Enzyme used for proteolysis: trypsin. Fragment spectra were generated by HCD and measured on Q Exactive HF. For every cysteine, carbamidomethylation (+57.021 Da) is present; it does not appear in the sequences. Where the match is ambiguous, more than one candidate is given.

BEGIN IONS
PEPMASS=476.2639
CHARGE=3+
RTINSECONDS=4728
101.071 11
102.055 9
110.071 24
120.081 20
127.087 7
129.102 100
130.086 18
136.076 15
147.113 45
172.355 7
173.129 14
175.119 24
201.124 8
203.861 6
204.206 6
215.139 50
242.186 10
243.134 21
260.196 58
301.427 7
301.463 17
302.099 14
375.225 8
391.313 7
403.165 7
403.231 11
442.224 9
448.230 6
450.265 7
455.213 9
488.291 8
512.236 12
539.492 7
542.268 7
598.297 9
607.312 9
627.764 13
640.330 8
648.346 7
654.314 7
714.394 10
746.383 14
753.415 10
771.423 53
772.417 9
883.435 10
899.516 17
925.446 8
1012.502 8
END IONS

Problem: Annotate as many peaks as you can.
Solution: 102.055 -> E immonium | 129.102 -> y1-18 | 130.086 -> y1-17 | 147.113 -> y1 | 215.139 -> a2 | 242.186 -> y2-18 | 243.134 -> b2 | 260.196 -> y2 | 302.099 -> internal EGD | 375.225 -> y3 | 450.265 -> y8^2+ | 455.213 -> internal PELD | 648.346 -> y12-18^2+ | 714.394 -> y6 | 753.415 -> y7-18 | 771.423 -> y7 | 899.516 -> y8

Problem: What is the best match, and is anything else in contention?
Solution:
#1 LEGDLKGPELDIK (prob. 99%)

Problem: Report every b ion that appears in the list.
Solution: b2.